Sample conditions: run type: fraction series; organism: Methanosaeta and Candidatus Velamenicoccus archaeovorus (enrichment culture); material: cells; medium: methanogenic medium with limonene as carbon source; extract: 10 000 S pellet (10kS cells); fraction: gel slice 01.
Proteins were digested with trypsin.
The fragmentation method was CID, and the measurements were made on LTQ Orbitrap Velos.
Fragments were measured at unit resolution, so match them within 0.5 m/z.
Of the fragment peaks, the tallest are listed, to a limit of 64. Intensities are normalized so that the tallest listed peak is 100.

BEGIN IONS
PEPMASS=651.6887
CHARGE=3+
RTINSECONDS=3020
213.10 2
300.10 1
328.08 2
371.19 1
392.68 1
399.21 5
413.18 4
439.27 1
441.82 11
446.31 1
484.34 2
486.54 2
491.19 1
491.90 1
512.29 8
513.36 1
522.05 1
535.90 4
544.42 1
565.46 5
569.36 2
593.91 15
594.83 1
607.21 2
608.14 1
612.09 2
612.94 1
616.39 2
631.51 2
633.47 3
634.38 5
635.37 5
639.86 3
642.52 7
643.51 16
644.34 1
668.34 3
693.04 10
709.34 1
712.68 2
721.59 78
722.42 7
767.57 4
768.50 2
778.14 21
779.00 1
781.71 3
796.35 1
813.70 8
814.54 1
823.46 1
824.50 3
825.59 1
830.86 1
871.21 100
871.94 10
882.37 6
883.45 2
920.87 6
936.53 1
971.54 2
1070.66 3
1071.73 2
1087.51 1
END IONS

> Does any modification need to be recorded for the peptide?
Nope.

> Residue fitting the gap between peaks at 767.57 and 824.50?
Spacing 56.93 -> glycine (G), residue mass 57.02.

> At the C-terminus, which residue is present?
That is lysine (K).

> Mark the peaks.
565.46: y(10)++ | 593.91: y(11)++ | 643.51: y(12)++ | 693.04: y(13)++ | 721.59: y(14)++ | 778.14: y(15)++ | 813.70: y(16)++ | 871.21: y(17)++ | 328.08: b(3)+ | 399.21: b(4)+ | 512.29: b(5)+ | 569.36: b(6)+ | 668.34: b(7)+ | 767.57: b(8)+ | 824.50: b(9)+ | 634.38: y(12)-H2O++ | 484.34: a(5)+ | 513.36: b(5)+ 13C | 768.50: b(8)+ 13C | 825.59: b(9)+ 13C

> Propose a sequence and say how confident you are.
IVDAIGVVGGTNIQFAHNK (0.99)

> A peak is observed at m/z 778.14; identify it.
What appears at m/z 778.14 is y(15)++, namely the last 15 residues (IGVVGGTNIQFAHNK), charge 2+.

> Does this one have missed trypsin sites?
Zero missed sites.